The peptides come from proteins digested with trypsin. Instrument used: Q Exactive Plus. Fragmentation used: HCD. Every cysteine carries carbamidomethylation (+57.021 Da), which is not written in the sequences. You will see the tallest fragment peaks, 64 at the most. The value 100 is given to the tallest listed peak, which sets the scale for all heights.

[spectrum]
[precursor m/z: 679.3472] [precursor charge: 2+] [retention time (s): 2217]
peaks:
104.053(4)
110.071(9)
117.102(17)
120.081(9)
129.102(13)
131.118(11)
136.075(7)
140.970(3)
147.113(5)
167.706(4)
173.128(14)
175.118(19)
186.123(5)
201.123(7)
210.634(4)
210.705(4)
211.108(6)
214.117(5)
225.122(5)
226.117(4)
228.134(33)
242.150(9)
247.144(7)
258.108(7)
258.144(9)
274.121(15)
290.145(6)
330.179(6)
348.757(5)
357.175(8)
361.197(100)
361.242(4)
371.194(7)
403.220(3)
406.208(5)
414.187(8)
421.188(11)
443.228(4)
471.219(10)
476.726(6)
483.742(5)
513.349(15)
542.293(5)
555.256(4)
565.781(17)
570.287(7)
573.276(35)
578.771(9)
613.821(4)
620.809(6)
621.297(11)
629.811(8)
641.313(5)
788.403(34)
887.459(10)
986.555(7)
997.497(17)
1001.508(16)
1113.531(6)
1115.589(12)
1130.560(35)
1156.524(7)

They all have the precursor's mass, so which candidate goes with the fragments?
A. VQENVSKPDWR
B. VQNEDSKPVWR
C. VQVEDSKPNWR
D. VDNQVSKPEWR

The answer is A, VQENVSKPDWR. The counts of b and y ions that match are 13 for A, 9 for B, 7 for C and 4 for D.

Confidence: high
Peak annotations: 175.118 -> y1 +R; 361.197 -> y2 +W; 573.276 -> y4 +PD; 788.403 -> y6 +SK; 1001.508 -> y8 +NV; 1130.560 -> y9 +E; 565.781 -> y9++; 629.811 -> y10++ +Q; 228.134 -> b2 +VQ; 357.175 -> b3 +E; 471.219 -> b4 +N; 570.287 -> b5 +V; 997.497 -> b9; 1113.531 -> y9-NH3; 620.809 -> y10-H2O++; 621.297 -> y10-NH3++; 211.108 -> b2-NH3; 542.293 -> a5; 186.123 -> int. NV-CO; 214.117 -> int. NV; 258.108 -> int. QE